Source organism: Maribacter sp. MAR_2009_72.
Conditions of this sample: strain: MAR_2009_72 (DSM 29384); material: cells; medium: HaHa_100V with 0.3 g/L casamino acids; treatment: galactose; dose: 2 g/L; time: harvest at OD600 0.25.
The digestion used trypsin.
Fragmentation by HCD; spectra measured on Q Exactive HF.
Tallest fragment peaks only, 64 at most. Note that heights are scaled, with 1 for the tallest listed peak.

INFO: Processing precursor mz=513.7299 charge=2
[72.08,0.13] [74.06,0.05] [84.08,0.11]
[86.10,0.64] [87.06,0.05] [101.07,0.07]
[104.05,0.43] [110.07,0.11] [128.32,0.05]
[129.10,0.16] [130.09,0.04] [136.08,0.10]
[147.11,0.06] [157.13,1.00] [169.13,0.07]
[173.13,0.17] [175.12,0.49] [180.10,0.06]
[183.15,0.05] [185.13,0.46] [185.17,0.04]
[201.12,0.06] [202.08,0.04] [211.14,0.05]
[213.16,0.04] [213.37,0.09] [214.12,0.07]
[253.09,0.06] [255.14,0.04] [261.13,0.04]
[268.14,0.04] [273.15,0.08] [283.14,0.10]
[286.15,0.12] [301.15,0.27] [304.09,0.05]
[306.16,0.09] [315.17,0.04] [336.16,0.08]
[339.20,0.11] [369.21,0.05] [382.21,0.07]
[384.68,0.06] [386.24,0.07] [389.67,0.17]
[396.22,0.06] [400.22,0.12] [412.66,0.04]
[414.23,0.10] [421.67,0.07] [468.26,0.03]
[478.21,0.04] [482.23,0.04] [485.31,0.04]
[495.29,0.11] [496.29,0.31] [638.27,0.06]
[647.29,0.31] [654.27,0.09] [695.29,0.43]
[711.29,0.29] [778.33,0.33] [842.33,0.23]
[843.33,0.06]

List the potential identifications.
ALM[Oxidation]GSNMMR 0.90 / ALMGSNM[Oxidation]MR 0.05
Too few site-determining ions to place the modification firmly.

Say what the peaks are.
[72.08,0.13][none] [74.06,0.05][none] [84.08,0.11][none]
[86.10,0.64][Imm-L/I] [87.06,0.05][Imm-N] [101.07,0.07][none]
[104.05,0.43][Imm-M] [110.07,0.11][none] [128.32,0.05][none]
[129.10,0.16][none] [130.09,0.04][none] [136.08,0.10][none]
[147.11,0.06][none] [157.13,1.00][a2] [169.13,0.07][none]
[173.13,0.17][none] [175.12,0.49][y1] [180.10,0.06][none]
[183.15,0.05][none] [185.13,0.46][b2] [185.17,0.04][none]
[201.12,0.06][none] [202.08,0.04][int SN] [211.14,0.05][none]
[213.16,0.04][none] [213.37,0.09][none] [214.12,0.07][none]
[253.09,0.06][none] [255.14,0.04][none] [261.13,0.04][int LM[Oxidation]]
[268.14,0.04][none] [273.15,0.08][none] [283.14,0.10][none]
[286.15,0.12][none] [301.15,0.27][none] [304.09,0.05][none]
[306.16,0.09][y2] [315.17,0.04][none] [336.16,0.08][none]
[339.20,0.11][none] [369.21,0.05][none] [382.21,0.07][none]
[384.68,0.06][none] [386.24,0.07][none] [389.67,0.17][y7-CH4SO++]
[396.22,0.06][none] [400.22,0.12][none] [412.66,0.04][y7-H2O++]
[414.23,0.10][none] [421.67,0.07][y7++] [468.26,0.03][none]
[478.21,0.04][y8++] [482.23,0.04][none] [485.31,0.04][none]
[495.29,0.11][none] [496.29,0.31][none] [638.27,0.06][y5]
[647.29,0.31][none] [654.27,0.09][none] [695.29,0.43][y6]
[711.29,0.29][none] [778.33,0.33][y7-CH4SO] [842.33,0.23][y7]
[843.33,0.06][none]

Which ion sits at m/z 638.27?
The ion at m/z 638.27 is y5, corresponding to the last 5 residues (SNMMR), charge 1+.